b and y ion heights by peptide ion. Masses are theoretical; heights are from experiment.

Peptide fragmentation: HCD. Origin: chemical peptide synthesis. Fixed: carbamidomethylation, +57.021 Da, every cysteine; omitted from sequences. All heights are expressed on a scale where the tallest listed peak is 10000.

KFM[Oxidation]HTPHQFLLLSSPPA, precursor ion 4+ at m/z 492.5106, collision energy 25
284.160 Th / 10000 y3+
698.863 Th / 9688 b11++
642.321 Th / 6538 b10++
187.108 Th / 4692 y2+
585.779 Th / 2512 b9++
755.405 Th / 2008 b12++
466.245 Th / 1420 b11+++
503.939 Th / 1415 b12+++
428.550 Th / 1039 b10+++
798.921 Th / 1024 b13++
390.855 Th / 768 b9+++
532.950 Th / 759 b13+++
512.245 Th / 718 b8++
371.193 Th / 631 y4+
571.309 Th / 514 y6+
842.437 Th / 407 b14++
458.225 Th / 230 y5+
561.961 Th / 178 b14+++
448.216 Th / 142 b7++
341.832 Th / 141 b8+++
560.265 Th / 141 b4+
331.160 Th / 90 b5++

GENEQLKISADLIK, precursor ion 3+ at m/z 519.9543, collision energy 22
686.396 Th / 10000 y12++
187.071 Th / 2023 b2+
629.374 Th / 1079 y11++
646.377 Th / 969 y6+
759.461 Th / 531 y7+
444.282 Th / 489 y8++
564.853 Th / 390 y10++
559.345 Th / 357 y5+
671.299 Th / 260 b6+
500.824 Th / 236 y9++
380.234 Th / 214 y7++
799.394 Th / 193 b7+
400.201 Th / 167 b7++
500.259 Th / 141 b9++
323.692 Th / 138 y6++
147.113 Th / 130 y1+
301.114 Th / 129 b3+
373.281 Th / 126 y3+
488.308 Th / 112 y4+
430.157 Th / 108 b4+
456.743 Th / 86 b8++
558.215 Th / 63 b5+
912.479 Th / 63 b8+
593.291 Th / 56 b11++
260.197 Th / 56 y2+
750.917 Th / 44 y13++
999.511 Th / 27 b9+
887.556 Th / 19 y8+
706.375 Th / 16 b13++

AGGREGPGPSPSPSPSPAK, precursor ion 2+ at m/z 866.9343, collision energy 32
315.203 Th / 10000 y3+
866.411 Th / 7280 b10+
1234.581 Th / 5811 b14+
1418.666 Th / 5674 b16+
1050.496 Th / 4722 b12+
499.287 Th / 4385 y5+
683.372 Th / 2988 y7+
147.113 Th / 1747 y1+
528.253 Th / 1322 b6+
1205.616 Th / 1322 y13+
471.231 Th / 1173 b5+
1051.542 Th / 1091 y11+
682.327 Th / 1009 b8+
1262.638 Th / 991 y14+
218.150 Th / 962 y2+
1586.756 Th / 857 b18+
793.882 Th / 841 b18++
342.188 Th / 834 b4+
402.235 Th / 820 y4+
802.905 Th / 750 y17++
1391.680 Th / 668 y15+
617.794 Th / 607 b14++
586.320 Th / 593 y6+
770.404 Th / 484 y8+
709.837 Th / 483 b16++
525.752 Th / 475 b12++
954.489 Th / 387 y10+
831.416 Th / 378 y18++
1108.563 Th / 355 y12+
625.305 Th / 327 b7+
631.822 Th / 293 y14++
1331.634 Th / 288 b15+
1147.549 Th / 286 b13+
433.709 Th / 278 b10++
779.379 Th / 235 b9+

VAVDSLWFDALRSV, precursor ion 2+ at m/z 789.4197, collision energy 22
660.367 Th / 10000 y6+
993.515 Th / 6562 y8+
807.436 Th / 5083 y7+
687.364 Th / 3469 b12++
361.219 Th / 3091 y3+
585.324 Th / 3035 b6+
171.113 Th / 2725 b2+
1308.658 Th / 1804 y11+
771.404 Th / 1672 b7+
385.208 Th / 1492 b4+
545.341 Th / 1320 y5+
270.181 Th / 1227 b3+
704.367 Th / 1202 y12++
1193.631 Th / 1192 y10+
474.303 Th / 1166 y4+
1106.599 Th / 1121 y9+
472.240 Th / 1101 b5+
205.118 Th / 696 y2+
1407.727 Th / 635 y12+
918.472 Th / 500 b8+
1104.536 Th / 481 b10+
1217.620 Th / 388 b11+
1033.499 Th / 296 b9+
739.886 Th / 236 y13++
1373.721 Th / 226 b12+
1478.764 Th / 142 y13+
497.261 Th / 119 y8++
118.086 Th / 93 y1+

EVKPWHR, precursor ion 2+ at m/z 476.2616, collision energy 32
595.310 Th / 10000 y4+
175.119 Th / 1874 y1+
362.206 Th / 1851 y5++
723.405 Th / 1321 y5+
298.159 Th / 828 y4++
498.257 Th / 793 y3+
312.178 Th / 638 y2+
777.404 Th / 247 b6+
229.118 Th / 200 b2+
411.740 Th / 180 y6++

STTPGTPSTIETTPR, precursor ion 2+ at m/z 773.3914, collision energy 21
628.828 Th / 10000 y12++
1001.526 Th / 2605 y9+
679.352 Th / 2327 y13++
545.257 Th / 1121 b6+
1256.648 Th / 994 y12+
603.310 Th / 236 y5+
1159.595 Th / 184 y11+
272.172 Th / 179 y2+
290.135 Th / 138 b3+
1102.574 Th / 134 y10+
373.219 Th / 111 y3+
474.267 Th / 94 y4+
716.394 Th / 84 y6+
943.473 Th / 83 b10+
501.267 Th / 76 y9++
444.209 Th / 72 b5+
1274.611 Th / 65 b13+
817.441 Th / 64 y7+
189.087 Th / 61 b2+
904.473 Th / 45 y8+
551.791 Th / 43 y10++
1173.563 Th / 42 b12+
1357.696 Th / 39 y13+
729.341 Th / 31 b8+
830.389 Th / 29 b9+

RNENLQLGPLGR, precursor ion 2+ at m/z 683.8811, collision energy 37
925.485 Th / 10000 b8+
175.119 Th / 7646 y1+
1210.654 Th / 7188 y11+
755.379 Th / 7046 b6+
499.299 Th / 5171 y5+
967.568 Th / 4717 y9+
612.383 Th / 3228 y6+
400.194 Th / 2998 b3+
740.441 Th / 2964 y7+
1096.611 Th / 2915 y10+
868.464 Th / 2827 b7+
627.321 Th / 2788 b5+
514.237 Th / 2646 b4+
853.525 Th / 2395 y8+
1192.643 Th / 2363 b11+
442.277 Th / 1962 y4+
232.140 Th / 1686 y2+
1135.622 Th / 1273 b10+
378.193 Th / 1196 b6++
271.151 Th / 1114 b2+
463.246 Th / 863 b8++
434.735 Th / 647 b7++
1022.538 Th / 182 b9+